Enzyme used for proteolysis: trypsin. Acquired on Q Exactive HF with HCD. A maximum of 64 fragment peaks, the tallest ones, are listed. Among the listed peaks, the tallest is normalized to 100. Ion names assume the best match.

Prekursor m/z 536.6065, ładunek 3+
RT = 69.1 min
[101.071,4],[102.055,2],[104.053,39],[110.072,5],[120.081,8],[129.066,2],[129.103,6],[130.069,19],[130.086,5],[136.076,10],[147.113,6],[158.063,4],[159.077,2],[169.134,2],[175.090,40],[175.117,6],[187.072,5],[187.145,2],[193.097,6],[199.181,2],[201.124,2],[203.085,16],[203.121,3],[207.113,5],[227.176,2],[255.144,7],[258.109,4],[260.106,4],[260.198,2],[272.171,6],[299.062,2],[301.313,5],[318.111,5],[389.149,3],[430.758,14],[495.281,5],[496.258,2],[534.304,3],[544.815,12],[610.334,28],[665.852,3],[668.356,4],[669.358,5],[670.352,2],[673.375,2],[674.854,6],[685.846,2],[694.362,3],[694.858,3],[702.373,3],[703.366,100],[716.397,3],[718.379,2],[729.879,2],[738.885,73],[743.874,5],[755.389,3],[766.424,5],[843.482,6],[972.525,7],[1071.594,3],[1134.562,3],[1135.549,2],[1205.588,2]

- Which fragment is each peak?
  {"703.37": "y12^2", "738.89": "y13^2", "175.09": "a2", "104.05": "imm. M", "610.33": "y10^2", "203.09": "b2", "430.76": "y7^2", "544.82": "y9^2", "136.08": "imm. Y", "972.53": "y8-NH3", "255.14": "y2-NH3", "674.85": "y11^2", "272.17": "y2", "175.12": "y1", "843.48": "y7-NH3", "495.28": "y8^2", "318.11": "int. GEM", "187.07": "int. GE", "258.11": "int. AGE", "260.11": "b3", "101.07": "int. AG-CO", "694.86": "y12-NH3^2", "694.36": "y12-H2O^2", "665.85": "y11-H2O^2", "534.30": "y4", "1071.59": "y9-NH3", "389.15": "b4", "729.88": "y13-H2O^2", "102.06": "imm. E", "129.07": "int. AG", "159.08": "int. GE-CO", "673.38": "y5-NH3"}

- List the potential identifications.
  MAGEMVEGLRYVPR - confident, 99%